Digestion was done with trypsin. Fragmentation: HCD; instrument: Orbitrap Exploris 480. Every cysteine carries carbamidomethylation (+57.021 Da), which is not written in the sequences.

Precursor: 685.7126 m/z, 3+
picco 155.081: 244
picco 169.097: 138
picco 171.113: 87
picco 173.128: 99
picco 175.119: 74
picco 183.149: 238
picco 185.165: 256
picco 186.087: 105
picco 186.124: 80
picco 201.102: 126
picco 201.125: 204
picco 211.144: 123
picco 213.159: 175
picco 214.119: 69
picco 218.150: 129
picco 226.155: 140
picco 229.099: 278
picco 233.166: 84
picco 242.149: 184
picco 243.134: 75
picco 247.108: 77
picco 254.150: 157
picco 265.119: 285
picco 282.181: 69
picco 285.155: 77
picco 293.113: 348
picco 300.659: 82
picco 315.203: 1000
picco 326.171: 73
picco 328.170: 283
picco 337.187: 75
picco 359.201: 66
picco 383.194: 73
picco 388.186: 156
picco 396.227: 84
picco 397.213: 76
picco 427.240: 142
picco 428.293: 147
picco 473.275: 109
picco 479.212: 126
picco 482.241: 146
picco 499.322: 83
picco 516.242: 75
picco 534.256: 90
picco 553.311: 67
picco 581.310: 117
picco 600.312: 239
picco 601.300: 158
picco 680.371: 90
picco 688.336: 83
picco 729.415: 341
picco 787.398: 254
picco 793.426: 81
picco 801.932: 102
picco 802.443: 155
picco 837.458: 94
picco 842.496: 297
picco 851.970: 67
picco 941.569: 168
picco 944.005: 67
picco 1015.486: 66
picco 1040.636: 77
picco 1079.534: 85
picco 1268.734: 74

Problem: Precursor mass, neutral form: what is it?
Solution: Neutral mass = 3 × (m/z − 1.00728) = 2054.116 Da.

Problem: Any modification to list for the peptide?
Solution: Negative.

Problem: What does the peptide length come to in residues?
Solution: Length: 19 residues.

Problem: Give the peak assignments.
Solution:
y2 218.150
y3 315.203
y4 428.293
y5 499.322
y7 729.415
y8 842.496
y9 941.569
y10 1040.636
y12 1268.734
b2 293.113
b4 534.256
b6 688.336
b7 787.398
b9 1015.486
y2-17 201.125
b3-18 388.186
b4-18 516.242
a2 265.119
internal PG 155.081
internal PA 169.097
internal LP-28 183.149
internal VL-28 185.165
internal LP 211.144
internal VL 213.159
internal PM 229.099
internal LQ 242.149
internal LE 243.134
internal PGV 254.150
internal ALP 282.181
internal VPM 328.170
internal LQPG 396.227
internal VPMV 427.240
internal PGVPM 482.241
internal PGVPMV 581.310

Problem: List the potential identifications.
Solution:
  EYLQPGVPMVVLETALPAK | almost certain

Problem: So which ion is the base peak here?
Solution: Peak m/z 315.203 -> y3: the last 3 residues (PAK), charge 1+.

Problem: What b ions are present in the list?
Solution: b2, b4, b6, b7 and b9.

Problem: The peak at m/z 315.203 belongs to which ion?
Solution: Assignment for m/z 315.203: y3, i.e. the last 3 residues (PAK), charge 1+.